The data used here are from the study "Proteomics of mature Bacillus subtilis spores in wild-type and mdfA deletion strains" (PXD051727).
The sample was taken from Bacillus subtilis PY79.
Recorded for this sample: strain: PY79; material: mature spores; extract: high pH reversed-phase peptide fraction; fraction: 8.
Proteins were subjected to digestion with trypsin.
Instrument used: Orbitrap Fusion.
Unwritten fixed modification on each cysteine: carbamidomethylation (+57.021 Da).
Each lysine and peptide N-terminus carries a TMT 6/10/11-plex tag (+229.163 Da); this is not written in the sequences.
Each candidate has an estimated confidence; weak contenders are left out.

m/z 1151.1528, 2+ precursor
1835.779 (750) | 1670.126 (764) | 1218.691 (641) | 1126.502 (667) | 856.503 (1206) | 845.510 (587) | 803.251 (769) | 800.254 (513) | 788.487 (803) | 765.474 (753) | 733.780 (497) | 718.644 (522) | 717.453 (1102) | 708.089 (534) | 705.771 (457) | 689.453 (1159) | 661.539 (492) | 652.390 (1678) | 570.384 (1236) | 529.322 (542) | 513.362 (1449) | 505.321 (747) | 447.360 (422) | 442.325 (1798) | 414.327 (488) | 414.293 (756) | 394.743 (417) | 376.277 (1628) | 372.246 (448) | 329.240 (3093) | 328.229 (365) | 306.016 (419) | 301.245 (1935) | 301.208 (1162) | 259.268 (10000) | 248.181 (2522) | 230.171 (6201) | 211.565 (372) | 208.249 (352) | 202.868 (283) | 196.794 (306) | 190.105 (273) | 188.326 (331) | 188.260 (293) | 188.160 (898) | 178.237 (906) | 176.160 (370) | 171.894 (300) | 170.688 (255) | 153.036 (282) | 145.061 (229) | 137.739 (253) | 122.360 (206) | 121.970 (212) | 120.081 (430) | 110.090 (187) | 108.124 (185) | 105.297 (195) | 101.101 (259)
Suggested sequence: VLAGFAGSVADAFTLFEK
ID confidence: firm, 99%
Modifications: only the fixed ones; Precursor error: +3.8 ppm; Explained intensity: 42%; Protein match: ATP-dependent protease subunit ClpQ (clpQ, P39070); Protein positions: 49-66; Observed mass: 2300.291 Da; Residues whose order the peaks leave open: S8-T14
Peak labels:
- 376.277: y1
- 505.321: y2
- 652.390: y3
- 765.474: y4
- 329.240: b1
- 442.325: b2
- 513.362: b3
- 570.384: b4
- 717.453: b5
- 788.487: b6
- 845.510: b7
- 301.245: a1
- 414.327: a2
- 120.081: imm(F)
- 230.171: cleaved tag